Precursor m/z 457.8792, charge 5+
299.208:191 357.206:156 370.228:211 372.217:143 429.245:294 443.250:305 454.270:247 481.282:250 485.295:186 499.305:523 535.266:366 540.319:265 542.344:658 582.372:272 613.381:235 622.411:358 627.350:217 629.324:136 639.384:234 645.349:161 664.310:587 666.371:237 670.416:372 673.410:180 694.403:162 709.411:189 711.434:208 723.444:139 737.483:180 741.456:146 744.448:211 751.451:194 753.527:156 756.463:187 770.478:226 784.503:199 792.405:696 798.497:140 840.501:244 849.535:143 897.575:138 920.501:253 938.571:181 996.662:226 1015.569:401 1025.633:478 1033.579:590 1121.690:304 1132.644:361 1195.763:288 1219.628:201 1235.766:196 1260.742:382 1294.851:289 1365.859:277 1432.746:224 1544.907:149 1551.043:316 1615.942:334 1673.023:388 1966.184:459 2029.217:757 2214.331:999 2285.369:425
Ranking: {"AGKLKDKGKVKVIKKEGKTTE": "99%"}
Molecular formula: C101H185N29O30; Mass error: -10.7 ppm; Intensity explained: 50%; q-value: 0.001; Residues whose order the peaks leave open: G2-K3, K5-D6, K9-V10, G17-E21
Assigned peaks:
299.208 191 GKL internal
357.206 156 LKD internal
370.228 211 ?
372.217 143 KDK internal
429.245 294 KDKG internal
443.250 305 KKEG internal
454.270 247 prec-H2O^5
481.282 250 ?
485.295 186 ?
499.305 523 ?
535.266 366 y5
540.319 265 ?
542.344 658 ?
582.372 272 ?
613.381 235 ?
622.411 358 ?
627.350 217 ?
629.324 136 ?
639.384 234 y17^3
645.349 161 ?
664.310 587 y6
666.371 237 ?
670.416 372 ?
673.410 180 ?
694.403 162 ?
709.411 189 ?
711.434 208 ?
723.444 139 b7-H2O
737.483 180 ?
741.456 146 b7
744.448 211 y13^2
751.451 194 ?
753.527 156 ?
756.463 187 ?
770.478 226 ?
784.503 199 ?
792.405 696 y7
798.497 140 ?
840.501 244 ?
849.535 143 ?
897.575 138 ?
920.501 253 y8
938.571 181 ?
996.662 226 ?
1015.569 401 y9-H2O
1025.633 478 b10
1033.579 590 y9
1121.690 304 ?
1132.644 361 y10
1195.763 288 ?
1219.628 201 ?
1235.766 196 b12-NH3
1260.742 382 y11
1294.851 289 ?
1365.859 277 b13
1432.746 224 ?
1544.907 149 y14
1551.043 316 ?
1615.942 334 ?
1673.023 388 y15
1966.184 459 ?
2029.217 757 y18
2214.331 999 y20
2285.369 425 prec

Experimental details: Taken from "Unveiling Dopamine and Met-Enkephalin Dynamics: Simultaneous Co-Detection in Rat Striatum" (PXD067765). The sample under study is from Rattus norvegicus. Sample details: material: striatal slice releasate; extract: C18 microbead capture. There was no protease digestion in this experiment. Measured on timsTOF Pro 2.